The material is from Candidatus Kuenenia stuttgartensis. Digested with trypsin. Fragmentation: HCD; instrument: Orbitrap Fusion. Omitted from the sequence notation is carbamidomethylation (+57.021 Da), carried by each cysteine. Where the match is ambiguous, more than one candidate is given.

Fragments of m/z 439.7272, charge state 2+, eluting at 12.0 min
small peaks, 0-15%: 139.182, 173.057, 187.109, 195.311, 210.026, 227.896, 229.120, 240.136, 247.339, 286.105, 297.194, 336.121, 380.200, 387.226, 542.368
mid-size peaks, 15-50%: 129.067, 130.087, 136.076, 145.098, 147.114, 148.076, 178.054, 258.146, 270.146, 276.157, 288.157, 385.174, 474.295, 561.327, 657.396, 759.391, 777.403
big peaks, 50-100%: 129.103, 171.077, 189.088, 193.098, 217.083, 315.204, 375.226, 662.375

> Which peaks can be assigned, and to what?
129.103 y1-18, 130.087 y1-17, 147.114 y1, 187.109 int(SV), 189.088 a2, 217.083 b2, 229.120 int(VE), 258.146 y2-18, 270.146 int(TSV-18), 276.157 y2, 288.157 int(TSV), 375.226 y3, 380.200 y7-18^2, 387.226 int(TSVV), 474.295 y4, 561.327 y5, 662.375 y6, 759.391 y7-18, 777.403 y7

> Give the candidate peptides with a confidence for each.
TDTSVVEK (prob. 99%)

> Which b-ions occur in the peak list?
b2.

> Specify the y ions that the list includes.
y1, y2, y3, y4, y5, y6 and y7.